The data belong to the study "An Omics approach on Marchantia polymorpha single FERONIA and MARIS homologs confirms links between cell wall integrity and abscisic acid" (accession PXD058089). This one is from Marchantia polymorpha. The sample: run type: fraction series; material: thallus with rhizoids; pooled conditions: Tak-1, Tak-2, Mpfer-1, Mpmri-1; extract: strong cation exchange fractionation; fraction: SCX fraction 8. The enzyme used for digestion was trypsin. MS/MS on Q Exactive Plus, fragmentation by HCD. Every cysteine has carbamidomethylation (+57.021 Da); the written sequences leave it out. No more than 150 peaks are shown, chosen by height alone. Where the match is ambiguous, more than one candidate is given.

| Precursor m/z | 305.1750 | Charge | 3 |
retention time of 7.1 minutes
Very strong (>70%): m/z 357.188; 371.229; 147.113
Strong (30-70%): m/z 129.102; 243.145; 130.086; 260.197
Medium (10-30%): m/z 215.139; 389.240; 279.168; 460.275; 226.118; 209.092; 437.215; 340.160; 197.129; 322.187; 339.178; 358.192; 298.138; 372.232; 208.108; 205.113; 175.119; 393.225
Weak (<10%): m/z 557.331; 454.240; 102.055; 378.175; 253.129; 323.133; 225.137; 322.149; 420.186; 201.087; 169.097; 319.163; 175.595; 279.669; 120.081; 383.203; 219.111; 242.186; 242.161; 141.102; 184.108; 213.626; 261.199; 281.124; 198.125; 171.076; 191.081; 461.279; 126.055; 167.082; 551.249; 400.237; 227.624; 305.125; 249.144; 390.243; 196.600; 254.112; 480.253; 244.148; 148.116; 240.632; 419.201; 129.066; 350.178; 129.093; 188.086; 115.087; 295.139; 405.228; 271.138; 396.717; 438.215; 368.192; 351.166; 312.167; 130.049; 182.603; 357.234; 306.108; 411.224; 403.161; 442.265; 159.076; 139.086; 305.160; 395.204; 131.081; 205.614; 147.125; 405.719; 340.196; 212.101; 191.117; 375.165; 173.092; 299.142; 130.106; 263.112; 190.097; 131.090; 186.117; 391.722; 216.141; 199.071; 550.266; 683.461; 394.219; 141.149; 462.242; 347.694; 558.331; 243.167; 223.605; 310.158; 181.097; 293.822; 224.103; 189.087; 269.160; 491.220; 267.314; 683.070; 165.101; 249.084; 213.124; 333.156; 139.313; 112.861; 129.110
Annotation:
147.113  y(1)
260.197  y(2)
389.240  y(3)
460.275  y(4)
557.331  y(5)
279.168  y(5)++
400.237  y(7)++
243.145  b(2)
357.188  b(3)
454.240  b(4)
227.624  b(4)++
129.102  y(1)-H2O
130.086  y(1)-NH3
242.186  y(2)-H2O
371.229  y(3)-H2O
186.117  y(3)-H2O++
442.265  y(4)-H2O
391.722  y(7)-NH3++
225.137  b(2)-H2O
226.118  b(2)-NH3
339.178  b(3)-H2O
340.160  b(3)-NH3
437.215  b(4)-NH3
219.111  b(4)-NH3++
141.102  internal PA-CO
169.097  internal PA
173.092  internal AE-CO
184.108  internal NP-CO
201.087  internal AE
212.101  internal NP
298.138  internal PAE
340.196  internal KNP
411.224  internal PAEI
102.055  immonium E
131.090  y(1)-NH3 M+1
148.116  y(1) M+1
244.148  b(2) M+1
261.199  y(2) M+1
279.669  y(5)++ M+1
299.142  internal PAE M+1
358.192  b(3) M+1
372.232  y(3)-H2O M+1
390.243  y(3) M+1
438.215  b(4)-NH3 M+1
461.279  y(4) M+1
558.331  y(5) M+1
Best hit: NKNPAEIK
Estimated probability: 0.99
Next best: nothing close
Modified residues: none | Molecular formula: C39H68N12O13 | Error: +0.3 ppm | Bond coverage: 7 of 7 | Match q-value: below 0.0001 | Order not shown by the fragments: none